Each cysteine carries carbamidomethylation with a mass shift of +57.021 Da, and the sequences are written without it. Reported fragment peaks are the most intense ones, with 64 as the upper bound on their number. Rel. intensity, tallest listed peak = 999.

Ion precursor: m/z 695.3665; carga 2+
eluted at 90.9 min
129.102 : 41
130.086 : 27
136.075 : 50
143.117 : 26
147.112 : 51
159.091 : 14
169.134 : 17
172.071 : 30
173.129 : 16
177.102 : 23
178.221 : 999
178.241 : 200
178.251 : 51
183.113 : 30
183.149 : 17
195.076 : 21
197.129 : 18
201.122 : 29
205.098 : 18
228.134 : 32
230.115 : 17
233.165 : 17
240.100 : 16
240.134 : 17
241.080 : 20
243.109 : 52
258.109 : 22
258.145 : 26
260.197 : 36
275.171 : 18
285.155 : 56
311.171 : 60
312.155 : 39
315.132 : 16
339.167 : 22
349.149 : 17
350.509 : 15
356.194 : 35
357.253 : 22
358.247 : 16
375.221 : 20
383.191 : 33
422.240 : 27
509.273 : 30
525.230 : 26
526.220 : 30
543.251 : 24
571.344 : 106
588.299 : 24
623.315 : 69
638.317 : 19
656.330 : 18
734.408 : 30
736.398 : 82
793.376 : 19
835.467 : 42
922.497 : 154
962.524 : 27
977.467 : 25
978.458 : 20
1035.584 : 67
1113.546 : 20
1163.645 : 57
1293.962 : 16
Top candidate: QEGIDIYPVDLK (confident)
Modified residues: none; Molecular formula: C63H100N14O21; Monoisotopic mass: 1388.7187 Da; Error: -0.2 ppm; Intensity explained: 18%; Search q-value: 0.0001; Order taken from the database: Q1-E2, P8-V9
Annotation:
129.102 : 41 <y1-H2O>
130.086 : 27 <y1-NH3>
136.075 : 50 <imm. Y>
143.117 : 26 <?>
147.112 : 51 <y1>
159.091 : 14 <?>
169.134 : 17 <?>
172.071 : 30 <?>
173.129 : 16 <?>
177.102 : 23 <?>
178.221 : 999 <?>
178.241 : 200 <?>
178.251 : 51 <?>
183.113 : 30 <?>
183.149 : 17 <?>
195.076 : 21 <?>
197.129 : 18 <?>
201.122 : 29 <?>
205.098 : 18 <?>
228.134 : 32 <?>
230.115 : 17 <a2>
233.165 : 17 <?>
240.100 : 16 <b2-H2O>
240.134 : 17 <?>
241.080 : 20 <b2-NH3>
243.109 : 52 <?>
258.109 : 22 <b2>
258.145 : 26 <?>
260.197 : 36 <y2>
275.171 : 18 <?>
285.155 : 56 <?>
311.171 : 60 <?>
312.155 : 39 <?>
315.132 : 16 <b3>
339.167 : 22 <?>
349.149 : 17 <?>
350.509 : 15 <?>
356.194 : 35 <?>
357.253 : 22 <?>
358.247 : 16 <?>
375.221 : 20 <y3>
383.191 : 33 <?>
422.240 : 27 <?>
509.273 : 30 <?>
525.230 : 26 <b5-H2O>
526.220 : 30 <b5-NH3>
543.251 : 24 <b5>
571.344 : 106 <y5>
588.299 : 24 <?>
623.315 : 69 <?>
638.317 : 19 <b6-H2O>
656.330 : 18 <b6>
734.408 : 30 <y6>
736.398 : 82 <?>
793.376 : 19 <?>
835.467 : 42 <?>
922.497 : 154 <?>
962.524 : 27 <y8>
977.467 : 25 <?>
978.458 : 20 <?>
1035.584 : 67 <?>
1113.546 : 20 <?>
1163.645 : 57 <?>
1293.962 : 16 <?>
Apparently also in the isolation window: INGALSVINSFQK, charge 2, m/z 695.89; its peaks: b2 228.134, y2 275.171, b3 285.155, b4 356.194, y3 422.240, y4 509.273, y5 623.315, y6 736.398, y7 835.467, y8 922.497, y9 1035.584, y11 1163.645

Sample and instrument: Biological source: Arabidopsis thaliana. Recorded for this sample: strain: Col-0; method: IP-MS, 140 min gradient, Orbitrap. Cleaved with trypsin. Ions fragmented via HCD.